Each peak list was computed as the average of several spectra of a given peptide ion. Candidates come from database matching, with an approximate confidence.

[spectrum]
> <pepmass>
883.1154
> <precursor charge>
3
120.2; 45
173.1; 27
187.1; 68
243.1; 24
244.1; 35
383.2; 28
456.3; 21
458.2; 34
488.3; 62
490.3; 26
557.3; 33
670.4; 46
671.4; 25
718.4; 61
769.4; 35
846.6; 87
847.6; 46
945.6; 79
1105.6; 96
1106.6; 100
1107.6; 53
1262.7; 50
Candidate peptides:
1) ITDGALVVVDC(cam)IEGVC(cam)VQ(deam)TETVLR [probable, 90%]
Modified residues: carbamidomethylation on C11, carbamidomethylation on C16 and deamidation on Q18
Chemical formula: C112H191N29O40S2
Theoretical neutral mass: 2646.3245 Da
Share of listed intensity explained: 49%
Fragment annotation: 187.1 is a2, 458.2 is b5, 488.3 is y4, 670.4 is b7, 671.4 is b7 13C, 718.4 is y6, 769.4 is b8, 1106.6 is y9, 1107.6 is y9 13C, 1262.7 is y11

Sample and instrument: Derived from Zea mays. Frag. method: HCD. The fragment scans are low resolution (about ±0.5 m/z).